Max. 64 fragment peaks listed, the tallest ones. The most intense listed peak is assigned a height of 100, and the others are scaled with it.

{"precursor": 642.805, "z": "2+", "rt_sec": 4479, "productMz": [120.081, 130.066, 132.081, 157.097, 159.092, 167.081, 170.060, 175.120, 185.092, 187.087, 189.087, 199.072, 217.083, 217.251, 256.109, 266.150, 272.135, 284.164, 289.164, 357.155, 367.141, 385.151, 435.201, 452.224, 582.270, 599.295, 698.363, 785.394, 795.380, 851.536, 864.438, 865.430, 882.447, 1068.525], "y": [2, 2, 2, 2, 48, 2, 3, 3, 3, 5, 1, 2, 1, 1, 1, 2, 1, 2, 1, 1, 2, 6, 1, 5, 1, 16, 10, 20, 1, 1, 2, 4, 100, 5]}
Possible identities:
- ESWPSVFYNR - very high, 99%
PTMs: none
Theoretical neutral mass: 1283.5935 Da
Matched intensity: 91%
Bond coverage: 8 of 9
From protein: Tyrosinase (TYR, P14679)
Residues: 78-87
Measured neutral mass: 1283.595 Da
Ions assigned: y7+ 882.45, imm(W) 159.09, y6+ 785.39, y4+ 599.30, y5+ 698.36, b3-H2O+ 385.15, y3+ 452.22, y8+ 1068.53, y7-NH3+ 865.43, int(PS) 185.09, y1+ 175.12, int(PS-H2O) 167.08, y7-H2O+ 864.44, int(PS-CO) 157.10, b2-H2O+ 199.07, imm(F) 120.08, b2+ 217.08, y2-NH3+ 272.14, y2+ 289.16, y3-NH3+ 435.20, a2+ 189.09, y4-NH3+ 582.27

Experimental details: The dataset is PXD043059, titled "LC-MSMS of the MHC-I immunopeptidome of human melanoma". The sample is from Homo sapiens. Sample details: extract: MHC class I immunoprecipitated peptides. Digestion: none; peptides measured without protease treatment. The mass spectrometer was orbitrap.